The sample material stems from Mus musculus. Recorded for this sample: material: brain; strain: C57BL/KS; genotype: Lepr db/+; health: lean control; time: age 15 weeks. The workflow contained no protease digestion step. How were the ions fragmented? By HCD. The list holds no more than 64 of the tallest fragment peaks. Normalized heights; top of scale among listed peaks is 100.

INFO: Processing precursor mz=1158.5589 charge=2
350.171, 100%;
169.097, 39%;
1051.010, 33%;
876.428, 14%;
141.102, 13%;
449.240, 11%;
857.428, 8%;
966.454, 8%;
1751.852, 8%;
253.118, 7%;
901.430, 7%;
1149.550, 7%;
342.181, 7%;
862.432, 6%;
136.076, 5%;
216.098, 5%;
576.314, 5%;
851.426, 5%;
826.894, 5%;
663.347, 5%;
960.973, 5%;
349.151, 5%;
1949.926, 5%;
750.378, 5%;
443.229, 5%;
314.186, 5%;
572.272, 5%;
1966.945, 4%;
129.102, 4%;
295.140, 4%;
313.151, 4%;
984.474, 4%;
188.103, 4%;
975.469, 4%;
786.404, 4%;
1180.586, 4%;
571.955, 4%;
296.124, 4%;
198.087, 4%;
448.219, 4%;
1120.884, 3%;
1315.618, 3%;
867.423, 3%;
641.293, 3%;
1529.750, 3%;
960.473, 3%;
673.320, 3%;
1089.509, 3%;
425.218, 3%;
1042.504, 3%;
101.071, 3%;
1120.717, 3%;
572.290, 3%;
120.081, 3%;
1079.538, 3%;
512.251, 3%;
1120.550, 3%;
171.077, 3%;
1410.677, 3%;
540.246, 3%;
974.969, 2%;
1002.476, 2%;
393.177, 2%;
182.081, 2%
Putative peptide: QSPPFTETLDTSSKGYQVPAY - good, 90%
Theoretical neutral mass: 2315.0958 Da | Mass error: +3.2 ppm | Matched intensity: 70% | Bonds covered: 8 of 20 | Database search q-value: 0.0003 | Source protein: Synaptogyrin-3 (Syngr3, Q8R191) | Protein positions: 209-229 | Species: Mus musculus | Neutral mass: 2315.103 Da | Order not fixed by the main ion series: Q1-S2, P4-E7, T8-L9, D10-Q17
Ions assigned: a1 (101.071); imm(F) (120.081); imm(Y) (136.076); int PA-28 (141.102); int PA (169.097); y1 (182.081); a2 (188.103); b2-18 (198.087); b2 (216.098); y2 (253.118); b3-18 (295.140); b3-17 (296.124); b3 (313.151); int PPF (342.181); int GYQ (349.151); y3 (350.171); b4-17 (393.177); int PPFT (443.229); int GYQV (448.219); y4 (449.240); b5-17 (540.246); int PPFTE (572.272); b6-17 (641.293); int PPFTET (673.320); b18-18^2+ (974.969); b18-17^2+ (975.469); b9-17 (984.474); y18^2+ (1002.476); y19-17^2+ (1042.504); y19^2+ (1051.010); prec-18^2+ (1149.550); y12 (1315.618); y14 (1529.750); b18-17 (1949.926); b18 (1966.945)